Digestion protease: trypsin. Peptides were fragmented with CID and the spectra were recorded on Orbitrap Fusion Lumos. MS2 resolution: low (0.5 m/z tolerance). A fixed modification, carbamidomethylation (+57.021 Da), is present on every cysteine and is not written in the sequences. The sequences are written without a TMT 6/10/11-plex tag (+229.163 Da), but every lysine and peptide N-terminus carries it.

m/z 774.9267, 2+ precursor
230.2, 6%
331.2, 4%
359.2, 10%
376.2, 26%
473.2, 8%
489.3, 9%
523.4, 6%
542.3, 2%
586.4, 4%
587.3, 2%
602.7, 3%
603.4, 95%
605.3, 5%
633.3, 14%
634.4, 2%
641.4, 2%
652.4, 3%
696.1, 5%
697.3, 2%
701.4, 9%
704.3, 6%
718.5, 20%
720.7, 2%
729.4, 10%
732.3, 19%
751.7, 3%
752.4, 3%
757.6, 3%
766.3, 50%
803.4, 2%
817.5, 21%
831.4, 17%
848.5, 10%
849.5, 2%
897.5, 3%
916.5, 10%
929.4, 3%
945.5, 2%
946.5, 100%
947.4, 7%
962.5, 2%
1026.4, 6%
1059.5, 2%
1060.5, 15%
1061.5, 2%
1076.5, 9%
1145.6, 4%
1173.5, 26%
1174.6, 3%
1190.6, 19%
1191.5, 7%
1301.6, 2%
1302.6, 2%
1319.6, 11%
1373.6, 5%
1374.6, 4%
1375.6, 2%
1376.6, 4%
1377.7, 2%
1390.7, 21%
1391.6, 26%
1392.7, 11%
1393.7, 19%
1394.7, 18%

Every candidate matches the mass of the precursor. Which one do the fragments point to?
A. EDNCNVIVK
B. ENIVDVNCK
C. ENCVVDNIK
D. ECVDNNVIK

C, that is, ENCVVDNIK.

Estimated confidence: confident, 99%
Peak identities: a1 (331.2), b1 (359.2), y1 (376.2), b2 (473.2), y2 (489.3), y3-NH3 (586.4), y3-NH3 M+1 (587.3), y3 (603.4), a3 (605.3), b3 (633.3), b3 M+1 (634.4), y4-NH3 (701.4), a4 (704.3), y4 (718.5), b4 (732.3), parent-H2O++ (766.3), y5 (817.5), b5 (831.4), y6 (916.5), b6-NH3 (929.4), b6 (946.5), b6 M+1 (947.4), y7-NH3 (1059.5), b7 (1060.5), b7 M+1 (1061.5), y7 (1076.5), a8 (1145.6), b8 (1173.5), b8 M+1 (1174.6), y8 (1190.6), y8 M+1 (1191.5)